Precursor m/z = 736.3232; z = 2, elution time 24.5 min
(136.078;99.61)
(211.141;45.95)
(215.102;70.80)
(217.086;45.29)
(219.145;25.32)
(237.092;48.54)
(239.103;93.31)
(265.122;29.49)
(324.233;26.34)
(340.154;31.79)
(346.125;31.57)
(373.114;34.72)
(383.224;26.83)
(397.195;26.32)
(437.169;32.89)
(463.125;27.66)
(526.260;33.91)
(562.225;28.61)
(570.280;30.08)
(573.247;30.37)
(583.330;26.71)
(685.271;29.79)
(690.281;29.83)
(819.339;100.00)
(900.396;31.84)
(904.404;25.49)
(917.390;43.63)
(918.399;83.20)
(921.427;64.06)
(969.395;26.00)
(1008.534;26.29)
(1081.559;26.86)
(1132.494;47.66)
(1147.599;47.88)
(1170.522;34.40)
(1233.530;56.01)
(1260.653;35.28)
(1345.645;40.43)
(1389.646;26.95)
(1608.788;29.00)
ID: LSEECQEVVDTYG (secure, 99%)
Modified residues: none
Calculated monoisotopic mass: 1470.6184 Da
Backbone bonds with an ion: 6 of 12
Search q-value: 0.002
Protein match: Prosaposin (PSAP, P07602)
Neutral mass: 1470.632 Da
Residues the ladder does not order: L1-C5, V9-D10, Y12-G13
Matched peaks: 136.078 = imm(Y) | 239.103 = y_2 | 340.154 = y_3 | 346.125 = internal-SEE | 437.169 = y_4-H2O | 562.225 = b_5 | 690.281 = b_6 | 819.339 = b_7 | 900.396 = b_8-H2O | 918.399 = b_8 | 1132.494 = b_10 | 1233.530 = b_11

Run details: Organism of origin: Homo sapiens. Experimental condition: run type: fraction series; strain: IHW09063; material: HLA-homozygous B lymphoblastoid cells; medium: RPMI with 15% fetal bovine serum and sodium pyruvate; extract: HLA-DQ-bound peptides (SPVL3 antibody affinity eluate); fraction: RP-HPLC fraction 21. Was there a digestion step? No, the peptides were measured without protease treatment. What were the spectra measured on? TripleTOF 5600.